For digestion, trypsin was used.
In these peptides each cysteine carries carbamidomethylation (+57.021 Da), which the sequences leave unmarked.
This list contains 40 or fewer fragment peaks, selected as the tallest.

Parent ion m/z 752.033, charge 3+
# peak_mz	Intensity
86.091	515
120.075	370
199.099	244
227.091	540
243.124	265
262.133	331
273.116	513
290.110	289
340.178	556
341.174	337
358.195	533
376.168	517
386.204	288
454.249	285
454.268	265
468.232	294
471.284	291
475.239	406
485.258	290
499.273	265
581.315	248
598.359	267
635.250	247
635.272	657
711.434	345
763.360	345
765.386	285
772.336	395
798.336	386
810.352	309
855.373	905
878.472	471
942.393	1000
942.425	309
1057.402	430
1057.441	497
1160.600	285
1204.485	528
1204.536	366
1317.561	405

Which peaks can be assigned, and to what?
262.133 (y2); 475.239 (y4); 635.272 (y5); 798.336 (y6); 855.373 (y7); 942.393 (y8); 1057.441 (y9); 1204.485 (y10); 1317.561 (y11); 772.336 (y13^2+); 273.116 (b3); 386.204 (b4); 598.359 (b6); 711.434 (b7); 581.315 (b6-NH3)

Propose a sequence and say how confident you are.
GTNLIVLPELFDSGYCVNDK (99%)

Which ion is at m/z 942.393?
At m/z 942.393 the ion is y8, which denotes the last 8 residues (SGYCVNDK), charge 1+.

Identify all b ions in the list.
b3, b4, b6 and b7.